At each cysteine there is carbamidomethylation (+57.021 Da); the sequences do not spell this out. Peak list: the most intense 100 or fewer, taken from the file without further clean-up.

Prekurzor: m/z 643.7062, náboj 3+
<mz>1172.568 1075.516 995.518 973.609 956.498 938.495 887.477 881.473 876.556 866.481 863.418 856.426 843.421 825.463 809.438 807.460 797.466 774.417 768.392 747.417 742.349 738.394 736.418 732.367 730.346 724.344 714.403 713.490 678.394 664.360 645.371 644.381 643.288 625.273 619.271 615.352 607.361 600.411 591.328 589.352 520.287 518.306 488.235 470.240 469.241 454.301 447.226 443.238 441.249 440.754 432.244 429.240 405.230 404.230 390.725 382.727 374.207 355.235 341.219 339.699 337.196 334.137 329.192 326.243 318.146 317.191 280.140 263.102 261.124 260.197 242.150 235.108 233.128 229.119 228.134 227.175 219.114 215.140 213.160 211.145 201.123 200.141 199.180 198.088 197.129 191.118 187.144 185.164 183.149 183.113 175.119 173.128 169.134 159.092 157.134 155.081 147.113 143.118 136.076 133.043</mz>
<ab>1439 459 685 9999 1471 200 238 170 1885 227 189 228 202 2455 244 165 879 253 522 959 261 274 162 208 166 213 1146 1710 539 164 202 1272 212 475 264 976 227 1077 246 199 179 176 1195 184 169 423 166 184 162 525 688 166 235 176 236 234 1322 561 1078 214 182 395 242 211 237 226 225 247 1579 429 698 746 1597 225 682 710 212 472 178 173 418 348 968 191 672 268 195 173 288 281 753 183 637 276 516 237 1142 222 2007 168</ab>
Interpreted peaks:
  147.113 y1
  260.197 y2
  600.411 y5
  713.490 y6
  876.556 y7
  973.609 y8
  607.361 b5
  825.463 b7
  956.498 b8
  589.352 b5-H2O
  736.418 b6-H2O
  807.460 b7-H2O
  404.230 b7-H2O++
  938.495 b8-H2O
  470.240 b8-NH3++
  797.466 a7
  334.137 internal-DFA
  341.219 internal-IQV
  355.235 internal-IIQ
  374.207 internal-PYI
  447.226 internal-IDFA
  454.301 internal-IIQV
  615.352 internal-PYIIQ
  136.076 imm. Y
Matches:
1. HKLIDFAMPYIIQVLK, very high, 98%
Mods: none
Elemental formula: C93H149N21O21S
Calculated mass: 1928.0958 Da
Intensity explained: 48%
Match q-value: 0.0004
Observed mass: 1928.097 Da
Order not fixed by the main ion series: H1-D5, F6-A7, I12-V14

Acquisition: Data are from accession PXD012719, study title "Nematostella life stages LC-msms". Sample origin: Nematostella vectensis. Digested with trypsin. Spectra from Q Exactive. Where isotope peaks gave a fragment's charge, it was converted to its singly charged m/z.